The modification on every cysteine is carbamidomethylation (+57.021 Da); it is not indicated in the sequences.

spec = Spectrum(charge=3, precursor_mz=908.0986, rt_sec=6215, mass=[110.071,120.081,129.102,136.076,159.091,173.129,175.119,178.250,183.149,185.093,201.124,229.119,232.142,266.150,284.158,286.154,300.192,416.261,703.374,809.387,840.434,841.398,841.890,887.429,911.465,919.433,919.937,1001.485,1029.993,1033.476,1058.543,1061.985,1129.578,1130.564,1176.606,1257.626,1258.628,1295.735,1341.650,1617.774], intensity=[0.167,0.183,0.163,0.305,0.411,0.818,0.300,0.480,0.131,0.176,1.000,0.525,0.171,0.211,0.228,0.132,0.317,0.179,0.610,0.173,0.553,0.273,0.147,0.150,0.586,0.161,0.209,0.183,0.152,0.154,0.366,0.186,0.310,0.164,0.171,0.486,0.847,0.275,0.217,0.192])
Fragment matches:
  110.071 immonium H
  120.081 immonium F
  159.091 immonium W
  173.129 a2
  175.119 y1
  201.124 b2
  286.154 VW internal
  300.192 b3
  416.261 y4
  703.374 y7
  809.387 y15-CH4SO²⁺
  840.434 y8
  841.398 y15²⁺
  887.429 y17-CH4SO²⁺
  911.465 y9
  919.433 y17²⁺
  919.937 y17²⁺ iso1
  1001.485 y19-CH4SO²⁺
  1029.993 y20-CH4SO²⁺
  1033.476 y19²⁺
  1058.543 y10
  1061.985 y20²⁺
  1129.578 y11
  1258.628 y12
  1341.650 y13-CH4SO
  1617.774 y15-CH4SO
First choice: TVVWNGPMGVFEM[Oxidation]EAFAHGTEAVAR
Probability correct: 98%
Alternatives: none
Modifications: oxidation on M13; Theoretical neutral mass: 2721.2679 Da; Precursor mass error: +2.2 ppm; Measured neutral mass: 2721.274 Da

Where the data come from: Organism: Moorella thermoacetica ATCC 39073. Experimental condition: strain: ATCC 39073. Digestion: trypsin. Fragmentation was carried out by HCD, with Orbitrap Fusion Lumos as the instrument.